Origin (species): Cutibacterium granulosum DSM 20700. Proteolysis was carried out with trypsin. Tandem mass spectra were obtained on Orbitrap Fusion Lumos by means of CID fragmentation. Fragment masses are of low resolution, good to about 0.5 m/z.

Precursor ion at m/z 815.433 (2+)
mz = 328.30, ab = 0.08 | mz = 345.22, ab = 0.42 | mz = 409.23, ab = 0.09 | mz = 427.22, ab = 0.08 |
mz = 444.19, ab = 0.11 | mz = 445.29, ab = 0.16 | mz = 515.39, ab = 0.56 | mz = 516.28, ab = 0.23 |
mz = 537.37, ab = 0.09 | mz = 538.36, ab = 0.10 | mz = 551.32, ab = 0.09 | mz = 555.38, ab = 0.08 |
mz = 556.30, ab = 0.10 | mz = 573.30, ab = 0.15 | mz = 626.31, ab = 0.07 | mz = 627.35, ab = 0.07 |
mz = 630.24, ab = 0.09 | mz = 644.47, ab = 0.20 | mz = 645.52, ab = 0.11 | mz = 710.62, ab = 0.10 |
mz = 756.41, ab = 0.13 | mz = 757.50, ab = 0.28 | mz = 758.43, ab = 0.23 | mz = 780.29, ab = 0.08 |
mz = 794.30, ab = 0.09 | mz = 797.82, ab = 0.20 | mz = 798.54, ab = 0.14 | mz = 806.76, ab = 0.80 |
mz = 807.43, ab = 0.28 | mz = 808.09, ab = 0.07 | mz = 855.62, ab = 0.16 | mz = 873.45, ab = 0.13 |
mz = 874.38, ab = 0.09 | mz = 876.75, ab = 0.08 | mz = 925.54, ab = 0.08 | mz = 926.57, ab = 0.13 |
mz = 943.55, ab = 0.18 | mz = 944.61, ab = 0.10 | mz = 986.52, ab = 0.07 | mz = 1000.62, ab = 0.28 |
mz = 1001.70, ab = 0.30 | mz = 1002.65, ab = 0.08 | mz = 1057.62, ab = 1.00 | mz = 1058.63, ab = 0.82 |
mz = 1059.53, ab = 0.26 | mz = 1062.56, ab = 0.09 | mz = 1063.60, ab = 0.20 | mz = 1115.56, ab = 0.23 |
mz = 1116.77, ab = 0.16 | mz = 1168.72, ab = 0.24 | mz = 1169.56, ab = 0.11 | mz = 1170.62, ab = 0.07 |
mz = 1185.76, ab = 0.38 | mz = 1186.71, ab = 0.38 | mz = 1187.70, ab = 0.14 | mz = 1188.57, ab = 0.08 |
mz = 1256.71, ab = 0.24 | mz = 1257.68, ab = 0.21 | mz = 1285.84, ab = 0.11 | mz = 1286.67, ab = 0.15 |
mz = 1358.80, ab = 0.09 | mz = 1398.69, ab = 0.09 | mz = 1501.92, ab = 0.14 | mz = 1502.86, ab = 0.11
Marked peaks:
328.30: y(3)-NH3
345.22: y(3)
427.22: b(5)-H2O or y(4)-NH3
444.19: y(4) or y(8)++
445.29: b(5)
515.39: y(5)
516.28: y(5) 13C
555.38: b(6)-H2O
556.30: b(6)-NH3
573.30: b(6)
626.31: y(6)-H2O
630.24: b(7)
644.47: y(6)
645.52: y(6) 13C
757.50: y(7)
806.76: precursor-H2O++
873.45: b(10)
874.38: b(10) 13C
925.54: y(9)-H2O
926.57: y(9)-NH3
943.55: y(9)
944.61: y(9) 13C
986.52: b(11)
1000.62: y(10)
1057.62: y(11)
1058.63: y(11) 13C
1115.56: b(12)
1185.76: y(12)
1186.71: b(13)
1187.70: b(13) 13C
1256.71: y(13)
1257.68: y(13) 13C
1398.69: b(15)
1501.92: y(16)
1502.86: y(16) 13C
Match: KGSTAQGGGELEAVLGR (very strong, 99%)
Modifications: none
Elemental formula: C67H116N22O25
Calculated monoisotopic mass: 1628.8482 Da
Intensity explained: 68%
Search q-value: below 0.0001
Residues the ladder does not order: G2-T4, G9-E10, G16-R17